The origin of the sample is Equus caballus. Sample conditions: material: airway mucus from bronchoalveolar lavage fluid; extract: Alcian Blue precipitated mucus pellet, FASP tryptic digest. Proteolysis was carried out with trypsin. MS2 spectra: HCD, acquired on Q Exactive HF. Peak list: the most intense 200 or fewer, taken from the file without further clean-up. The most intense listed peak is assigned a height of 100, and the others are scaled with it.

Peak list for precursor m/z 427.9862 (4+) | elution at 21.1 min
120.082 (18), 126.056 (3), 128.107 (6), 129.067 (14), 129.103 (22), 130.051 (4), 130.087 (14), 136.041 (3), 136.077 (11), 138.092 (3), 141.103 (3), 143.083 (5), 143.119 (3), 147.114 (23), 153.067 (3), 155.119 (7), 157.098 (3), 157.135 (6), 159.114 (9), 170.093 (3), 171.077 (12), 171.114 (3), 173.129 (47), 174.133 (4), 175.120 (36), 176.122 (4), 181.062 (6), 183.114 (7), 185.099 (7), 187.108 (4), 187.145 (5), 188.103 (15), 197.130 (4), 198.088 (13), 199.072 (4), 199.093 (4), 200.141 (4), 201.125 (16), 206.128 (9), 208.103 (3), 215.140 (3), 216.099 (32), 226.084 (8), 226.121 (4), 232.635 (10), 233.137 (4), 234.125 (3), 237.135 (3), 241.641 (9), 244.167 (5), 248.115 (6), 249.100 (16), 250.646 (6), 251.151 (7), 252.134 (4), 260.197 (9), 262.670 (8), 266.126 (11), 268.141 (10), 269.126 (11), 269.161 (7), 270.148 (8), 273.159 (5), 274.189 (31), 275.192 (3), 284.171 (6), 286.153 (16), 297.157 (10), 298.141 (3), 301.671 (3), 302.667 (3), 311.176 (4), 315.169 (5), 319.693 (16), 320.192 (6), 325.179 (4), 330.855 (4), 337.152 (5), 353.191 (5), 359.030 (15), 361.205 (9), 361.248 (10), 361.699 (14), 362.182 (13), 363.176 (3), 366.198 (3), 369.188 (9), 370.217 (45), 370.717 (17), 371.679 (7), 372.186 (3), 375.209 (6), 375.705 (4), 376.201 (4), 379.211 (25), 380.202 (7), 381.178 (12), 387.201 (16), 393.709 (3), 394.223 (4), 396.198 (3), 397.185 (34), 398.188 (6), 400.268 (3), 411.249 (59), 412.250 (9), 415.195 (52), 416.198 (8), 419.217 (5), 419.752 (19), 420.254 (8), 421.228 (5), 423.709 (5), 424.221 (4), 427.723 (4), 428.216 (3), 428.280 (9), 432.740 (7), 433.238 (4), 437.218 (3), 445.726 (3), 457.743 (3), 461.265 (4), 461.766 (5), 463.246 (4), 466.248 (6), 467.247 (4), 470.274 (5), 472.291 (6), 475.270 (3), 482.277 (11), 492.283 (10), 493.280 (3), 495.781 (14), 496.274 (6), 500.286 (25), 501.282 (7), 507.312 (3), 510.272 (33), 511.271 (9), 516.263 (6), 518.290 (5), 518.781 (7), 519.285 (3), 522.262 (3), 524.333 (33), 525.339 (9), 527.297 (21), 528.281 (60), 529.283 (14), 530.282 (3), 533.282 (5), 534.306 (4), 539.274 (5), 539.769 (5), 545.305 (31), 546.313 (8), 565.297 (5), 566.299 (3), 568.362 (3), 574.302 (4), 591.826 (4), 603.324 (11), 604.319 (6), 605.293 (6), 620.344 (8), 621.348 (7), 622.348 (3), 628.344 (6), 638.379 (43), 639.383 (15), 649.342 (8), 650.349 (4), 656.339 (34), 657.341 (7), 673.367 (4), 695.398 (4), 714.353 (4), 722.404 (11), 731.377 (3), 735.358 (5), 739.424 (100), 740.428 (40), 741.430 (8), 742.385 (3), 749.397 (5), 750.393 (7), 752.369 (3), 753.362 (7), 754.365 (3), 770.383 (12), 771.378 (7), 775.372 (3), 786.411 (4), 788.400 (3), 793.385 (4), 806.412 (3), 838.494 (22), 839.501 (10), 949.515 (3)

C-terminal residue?
R = arginine.

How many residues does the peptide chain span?
14 residues in total.

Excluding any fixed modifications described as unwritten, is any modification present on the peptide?
No, none.

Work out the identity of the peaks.
175.120 y1 | 274.189 y2 | 411.249 y3 | 206.128 y3 2+ | 524.333 y4 | 262.670 y4 2+ | 638.379 y5 | 319.693 y5 2+ | 739.424 y6 | 370.217 y6 2+ | 838.494 y7 | 419.752 y7 2+ | 470.274 y8 2+ | 527.297 y9 2+ | 286.153 b2 | 415.195 b3 | 208.103 b3 2+ | 528.281 b4 | 656.339 b5 | 770.383 b6 | 394.223 y3-NH3 | 507.312 y4-NH3 | 311.176 y5-NH3 2+ | 722.404 y6-NH3 | 361.699 y6-NH3 2+ | 461.265 y8-H2O 2+ | 461.766 y8-NH3 2+ | 518.290 y9-H2O 2+ | 518.781 y9-NH3 2+ | 268.141 b2-H2O | 269.126 b2-NH3 | 397.185 b3-H2O | 510.272 b4-H2O | 752.369 b6-H2O | 753.362 b6-NH3 | 387.201 a3 | 500.286 a4 | 628.344 a5 | 742.385 a6 | 173.129 int TV-CO | 183.114 int TV-H2O | 188.103 int NT-CO | 198.088 int NT-H2O | 201.125 int TV | 216.099 int NT | 237.135 int HV | 251.151 int LH | 297.157 int NTV-H2O | 315.169 int NTV | 174.133 int TV-CO M+1 | 176.122 y1 M+1 | 199.093 int NT-H2O M+1 | 275.192 y2 M+1 | 320.192 y5 2+ M+1 | 370.717 y6 2+ M+1 | 398.188 b3-H2O M+1 | 412.250 y3 M+1 | 416.198 b3 M+1 | 420.254 y7 2+ M+1 | 511.271 b4-H2O M+1 | 519.285 y9-NH3 2+ M+1 | 525.339 y4 M+1 | 529.283 b4 M+1 | 530.282 b4 M+2 | 639.383 y5 M+1 | 657.341 b5 M+1 | 740.428 y6 M+1 | 741.430 y6 M+2 | 754.365 b6-NH3 M+1 | 839.501 y7 M+1

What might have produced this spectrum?
ERELQNTVTNLHVR, 0.99

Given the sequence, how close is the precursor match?
Referenced to the computed m/z of 427.9827, the error is +8.2 ppm.